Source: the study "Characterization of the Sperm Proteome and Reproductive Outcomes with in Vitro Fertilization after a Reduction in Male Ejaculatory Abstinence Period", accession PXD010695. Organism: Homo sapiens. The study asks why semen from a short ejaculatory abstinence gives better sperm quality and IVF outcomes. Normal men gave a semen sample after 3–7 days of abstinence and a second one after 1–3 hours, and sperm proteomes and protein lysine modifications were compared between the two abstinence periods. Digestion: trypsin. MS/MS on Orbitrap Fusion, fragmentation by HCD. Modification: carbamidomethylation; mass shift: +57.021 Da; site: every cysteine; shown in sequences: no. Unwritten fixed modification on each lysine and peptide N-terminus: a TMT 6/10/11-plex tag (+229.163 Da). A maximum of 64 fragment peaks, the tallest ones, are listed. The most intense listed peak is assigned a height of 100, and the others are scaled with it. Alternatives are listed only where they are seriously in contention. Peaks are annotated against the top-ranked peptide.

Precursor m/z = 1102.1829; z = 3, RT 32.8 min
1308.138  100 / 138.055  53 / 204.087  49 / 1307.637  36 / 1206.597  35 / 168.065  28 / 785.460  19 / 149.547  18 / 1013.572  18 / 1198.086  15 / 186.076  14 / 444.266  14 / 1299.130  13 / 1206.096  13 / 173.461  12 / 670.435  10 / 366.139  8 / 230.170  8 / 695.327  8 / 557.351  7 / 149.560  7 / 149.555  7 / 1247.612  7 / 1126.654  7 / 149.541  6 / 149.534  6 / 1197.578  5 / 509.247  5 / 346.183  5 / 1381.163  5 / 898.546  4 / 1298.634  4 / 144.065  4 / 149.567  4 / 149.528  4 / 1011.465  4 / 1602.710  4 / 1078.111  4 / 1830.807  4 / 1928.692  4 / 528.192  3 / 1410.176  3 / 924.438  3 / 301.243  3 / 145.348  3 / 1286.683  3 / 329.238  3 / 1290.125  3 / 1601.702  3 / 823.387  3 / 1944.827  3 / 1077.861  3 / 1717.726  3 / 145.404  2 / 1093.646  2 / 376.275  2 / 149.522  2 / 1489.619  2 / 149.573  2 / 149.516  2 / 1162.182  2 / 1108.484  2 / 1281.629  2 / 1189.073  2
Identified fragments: 346.183 y3 | 509.247 y4 | 695.327 y5 | 823.387 y6 | 924.438 y7 | 1011.465 y8 | 329.238 b1 | 444.266 b2 | 557.351 b3 | 670.435 b4 | 785.460 b5 | 898.546 b6 | 1013.572 b7 | 1126.654 b8 | 1286.683 b9 | 1108.484 y9-NH3 | 301.243 a1 | 138.055 ox HexNAc fragment | 144.065 ox HexNAc fragment | 168.065 ox HexNAc-2H2O | 186.076 ox HexNAc-H2O | 204.087 ox HexNAc | 366.139 ox HexHexNAc | 528.192 ox Hex2HexNAc | 1206.096 Y0^2 | 1307.637 Y1^2 | 230.170 tag ion | 1206.597 Y0^2 M+1 | 1308.138 Y1^2 M+1
Peptide call: VDLIDLDLCNSTQWYNGR, glycosylated (about 892 Da of glycan, composition uncertain), taking the precursor as the M+1 isotope peak [very likely, 90%]
Measured neutral mass: 3303.527 Da